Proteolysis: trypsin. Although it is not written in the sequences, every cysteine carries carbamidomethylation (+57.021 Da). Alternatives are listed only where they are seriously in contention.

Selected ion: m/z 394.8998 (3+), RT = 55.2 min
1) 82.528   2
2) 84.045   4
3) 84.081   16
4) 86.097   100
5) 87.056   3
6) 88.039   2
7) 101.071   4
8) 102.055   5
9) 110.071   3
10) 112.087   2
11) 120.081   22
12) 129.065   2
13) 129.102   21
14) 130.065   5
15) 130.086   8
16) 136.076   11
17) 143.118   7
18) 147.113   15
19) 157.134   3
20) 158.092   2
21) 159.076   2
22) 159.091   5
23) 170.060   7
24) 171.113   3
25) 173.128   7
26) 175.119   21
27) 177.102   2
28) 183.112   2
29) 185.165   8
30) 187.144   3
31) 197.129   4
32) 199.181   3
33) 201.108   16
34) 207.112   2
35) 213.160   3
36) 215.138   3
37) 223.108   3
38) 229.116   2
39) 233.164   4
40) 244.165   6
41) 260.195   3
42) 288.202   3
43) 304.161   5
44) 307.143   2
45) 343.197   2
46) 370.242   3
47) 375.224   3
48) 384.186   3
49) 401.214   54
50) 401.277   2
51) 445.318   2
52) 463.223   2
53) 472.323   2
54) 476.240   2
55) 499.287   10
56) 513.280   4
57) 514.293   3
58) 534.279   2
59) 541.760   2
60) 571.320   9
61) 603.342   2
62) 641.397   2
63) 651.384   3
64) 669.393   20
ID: KAGLELGIPER (99%)
Elemental formula: C52H91N15O16 | Backbone bonds with an ion: 7 of 10 | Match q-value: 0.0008 | Observed mass: 1181.678 Da | Stretches of unproven order: K1-L4
Ion assignments:
| m/z | ion |
|---|---|
| 175.119 | y1 +R |
| 304.161 | y2 +E |
| 401.214 | y3 +P |
| 201.108 | y3++ |
| 514.293 | y4 +I |
| 571.320 | y5 +G |
| 370.242 | b4 |
| 499.287 | b5 +E |
| 669.393 | b7 +LG |
| 158.092 | y1-NH3 |
| 384.186 | y3-NH3 |
| 183.112 | b2-NH3 |
| 120.081 | b3-H2O++ |
| 651.384 | b7-H2O |
| 641.397 | a7 |
| 101.071 | internal AG-CO |
| 129.065 | internal AG |
| 143.118 | internal GL-CO |
| 171.113 | internal GL |
| 84.045 | immonium E-H2O |
| 84.081 | immonium K-NH3 |
| 86.097 | immonium L/I |
| 102.055 | immonium E |
| 112.087 | immonium R-NH3 |